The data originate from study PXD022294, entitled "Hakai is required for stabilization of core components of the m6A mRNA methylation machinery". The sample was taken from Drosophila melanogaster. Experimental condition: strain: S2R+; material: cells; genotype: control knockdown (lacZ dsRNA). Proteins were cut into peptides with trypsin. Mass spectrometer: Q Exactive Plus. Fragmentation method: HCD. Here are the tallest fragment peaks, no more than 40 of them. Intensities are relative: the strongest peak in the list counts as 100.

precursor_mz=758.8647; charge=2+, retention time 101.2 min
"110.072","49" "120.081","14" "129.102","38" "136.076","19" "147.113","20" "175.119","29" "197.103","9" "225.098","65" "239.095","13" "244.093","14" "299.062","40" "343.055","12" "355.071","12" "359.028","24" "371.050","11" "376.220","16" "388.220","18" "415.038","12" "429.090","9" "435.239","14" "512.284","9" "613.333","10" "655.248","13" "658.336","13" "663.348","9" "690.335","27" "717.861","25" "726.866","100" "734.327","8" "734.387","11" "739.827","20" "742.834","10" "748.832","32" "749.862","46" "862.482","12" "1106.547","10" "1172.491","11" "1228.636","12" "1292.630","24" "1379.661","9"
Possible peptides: {"HSWEDKAIDM(+15.99)LR": 0.99}
Mods: oxidation on M10; Molecular formula: C65H101N19O21S; Monoisotopic mass: 1515.7140 Da; Precursor error: +0.5 ppm; Matched intensity: 53%; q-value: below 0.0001; Precursor neutral mass: 1515.715 Da; Order not shown by the fragments: E4-D5, I8-D9, M10-L11
Ions assigned: 110.07 (immonium H), 175.12 (y1), 197.10 (a2), 225.10 (b2), 435.24 (y3), 655.25 (b5), 658.34 (y11-CH4SO^2), 663.35 (y5), 690.34 (y11^2), 726.87 (prec-CH4SO^2), 734.39 (y6), 749.86 (prec-H2O^2), 862.48 (y7), 1106.55 (y9), 1228.64 (y10-CH4SO), 1292.63 (y10), 1379.66 (y11)